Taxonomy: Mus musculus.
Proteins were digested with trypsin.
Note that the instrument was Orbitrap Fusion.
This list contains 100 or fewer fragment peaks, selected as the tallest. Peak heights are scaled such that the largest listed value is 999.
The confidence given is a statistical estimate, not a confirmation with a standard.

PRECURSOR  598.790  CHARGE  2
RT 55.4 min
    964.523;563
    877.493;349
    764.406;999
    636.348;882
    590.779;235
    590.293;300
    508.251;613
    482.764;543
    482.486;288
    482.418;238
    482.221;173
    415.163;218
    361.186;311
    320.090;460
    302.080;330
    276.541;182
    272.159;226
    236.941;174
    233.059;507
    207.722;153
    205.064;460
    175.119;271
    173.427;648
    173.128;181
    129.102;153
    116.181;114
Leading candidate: C(+58.01)ASIQKFGER (confidence 50%) or C(+58.01)ASLQKFGER (confidence 50%)
I/L variants: identical fragment masses.
Annotated peaks (first sequence): y6 (764.406) | y5 (636.348) | y4 (508.251) | y8 (964.523) | y8++ (482.764) | b2 (233.059) | b3 (320.090) | a2 (205.064) | y7 (877.493) | b3-H2O (302.080) | y3 (361.186) | y1 (175.119) | ASI internal (272.159) | b4-H2O (415.163)